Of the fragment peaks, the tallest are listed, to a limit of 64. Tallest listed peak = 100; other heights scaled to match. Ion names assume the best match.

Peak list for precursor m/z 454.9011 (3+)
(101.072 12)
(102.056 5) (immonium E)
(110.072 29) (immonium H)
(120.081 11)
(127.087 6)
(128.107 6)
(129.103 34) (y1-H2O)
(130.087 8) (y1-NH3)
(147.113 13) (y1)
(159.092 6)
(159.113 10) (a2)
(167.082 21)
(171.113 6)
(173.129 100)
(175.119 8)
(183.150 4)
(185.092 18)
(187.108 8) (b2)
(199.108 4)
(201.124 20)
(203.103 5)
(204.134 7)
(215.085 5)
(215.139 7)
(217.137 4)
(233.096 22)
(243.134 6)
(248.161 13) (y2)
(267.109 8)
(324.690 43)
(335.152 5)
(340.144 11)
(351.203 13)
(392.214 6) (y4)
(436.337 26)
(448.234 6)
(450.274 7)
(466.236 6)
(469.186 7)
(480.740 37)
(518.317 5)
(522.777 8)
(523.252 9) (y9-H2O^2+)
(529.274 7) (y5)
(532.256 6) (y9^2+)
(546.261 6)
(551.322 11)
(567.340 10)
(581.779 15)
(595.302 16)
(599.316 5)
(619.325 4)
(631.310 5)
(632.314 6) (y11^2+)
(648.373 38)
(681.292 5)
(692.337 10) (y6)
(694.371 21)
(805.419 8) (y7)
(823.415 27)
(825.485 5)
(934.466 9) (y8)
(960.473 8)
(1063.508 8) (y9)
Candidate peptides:
#1 VSLEEIYHGSTK (secure)
Formula: C60H95N15O21
Precursor mass error: -0.9 ppm
Explained intensity: 23%
Cleavages seen: 10 of 11
Protein: DnaJ homolog subfamily B member 5 (Dnajb5, O89114)
Stretches of unproven order: G9-S10
Probably mixed in: TVAMHEVFLC(cam)R (3+, m/z 454.89): y1 at 175.12, b2 at 201.12, y2 at 335.15, y3 at 448.23, y4 at 595.30, y5 at 694.37, y6 at 823.42, y7 at 960.47

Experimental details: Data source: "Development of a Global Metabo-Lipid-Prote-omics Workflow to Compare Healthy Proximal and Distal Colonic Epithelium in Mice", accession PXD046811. The sample originates from Mus musculus. Recorded for this sample: genotype: wild type; health: healthy. Digestion: trypsin. The fragmentation method was HCD, and the measurements were made on Q Exactive HF-X.